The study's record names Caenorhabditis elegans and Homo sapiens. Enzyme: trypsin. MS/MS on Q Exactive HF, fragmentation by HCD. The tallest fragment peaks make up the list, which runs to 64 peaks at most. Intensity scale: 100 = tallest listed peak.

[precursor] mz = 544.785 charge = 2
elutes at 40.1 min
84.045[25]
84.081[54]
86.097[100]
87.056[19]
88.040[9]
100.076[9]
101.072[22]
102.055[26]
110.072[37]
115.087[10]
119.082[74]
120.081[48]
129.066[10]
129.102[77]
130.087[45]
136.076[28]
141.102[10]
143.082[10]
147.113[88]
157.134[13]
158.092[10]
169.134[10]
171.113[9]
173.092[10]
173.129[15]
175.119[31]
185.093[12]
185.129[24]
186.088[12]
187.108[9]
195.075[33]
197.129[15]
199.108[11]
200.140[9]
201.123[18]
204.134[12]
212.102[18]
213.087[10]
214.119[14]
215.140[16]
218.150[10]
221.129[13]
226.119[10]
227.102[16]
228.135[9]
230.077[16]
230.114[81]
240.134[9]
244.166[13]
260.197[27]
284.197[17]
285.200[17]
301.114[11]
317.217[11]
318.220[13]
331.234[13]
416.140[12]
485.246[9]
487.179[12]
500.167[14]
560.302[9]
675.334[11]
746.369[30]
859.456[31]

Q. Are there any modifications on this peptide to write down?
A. No reportable modification.

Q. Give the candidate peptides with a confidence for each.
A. TQLADNDAIK
Match probability: 99%

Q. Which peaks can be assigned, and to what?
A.
imm. Q-17 84.045
imm. K-17 84.081
imm. L/I 86.097
imm. N 87.056
imm. D 88.040
imm. Q 101.072
y1-18 129.102
y1-17 130.087
y1 147.113
b2-18 212.102
b2-17 213.087
b2 230.114
y2 260.197
int(ADN) 301.114
y3 331.234
int(ADND) 416.140
y5 560.302
y6 675.334
y7 746.369
y8 859.456

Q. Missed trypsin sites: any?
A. None present.

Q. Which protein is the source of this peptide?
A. Vacuolar protein sorting-associated protein VTA1 homolog (CELE_T23G11.7, O45812, Caenorhabditis elegans), residues 67 to 76.

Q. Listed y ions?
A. y1, y2, y3, y5, y6, y7 and y8.